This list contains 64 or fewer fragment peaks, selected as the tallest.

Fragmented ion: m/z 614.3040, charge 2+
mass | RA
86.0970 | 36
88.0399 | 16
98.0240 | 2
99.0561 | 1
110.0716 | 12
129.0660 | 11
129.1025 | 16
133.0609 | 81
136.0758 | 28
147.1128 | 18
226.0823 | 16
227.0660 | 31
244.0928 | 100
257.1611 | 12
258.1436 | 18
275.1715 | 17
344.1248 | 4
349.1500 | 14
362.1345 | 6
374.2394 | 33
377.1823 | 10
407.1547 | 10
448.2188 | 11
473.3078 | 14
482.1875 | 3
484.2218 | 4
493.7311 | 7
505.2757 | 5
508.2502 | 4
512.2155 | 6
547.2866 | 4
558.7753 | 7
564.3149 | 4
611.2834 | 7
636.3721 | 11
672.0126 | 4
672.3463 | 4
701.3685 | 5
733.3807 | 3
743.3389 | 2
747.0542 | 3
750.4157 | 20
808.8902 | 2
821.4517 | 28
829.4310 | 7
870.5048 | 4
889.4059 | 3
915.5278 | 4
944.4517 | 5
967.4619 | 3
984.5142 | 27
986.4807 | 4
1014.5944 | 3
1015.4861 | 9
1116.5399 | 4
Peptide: DQYANYVVQK, probability 99%
Mods: none; Error: +0.2 ppm; Intensity explained: 64%; Cleavages seen: 8 of 9; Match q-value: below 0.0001; Observed mass: 1226.593 Da
Identified fragments: 244.0928 = b2 | 374.2394 = y3 | 227.0660 = b2-NH3 | 136.0758 = imm. Y | 821.4517 = y7 | 984.5142 = y8 | 750.4157 = y6 | 258.1436 = y2-NH3 | 147.1128 = y1 | 275.1715 = y2 | 129.1025 = y1-H2O | 88.0399 = a1 | 226.0823 = b2-H2O | 349.1500 = int. YAN | 473.3078 = y4 | 257.1611 = y2-H2O | 448.2188 = int. ANYV | 636.3721 = y5 | 407.1547 = b3 | 377.1823 = int. NYV | 512.2155 = int. YANY | 733.3807 = y6-NH3

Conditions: The sample was obtained from Mus musculus. Experimental condition: material: nuclear extract; extract: GFP-trap immunoprecipitate. The digesting enzyme was trypsin. Recorded with HCD fragmentation (instrument: Q Exactive HF-X).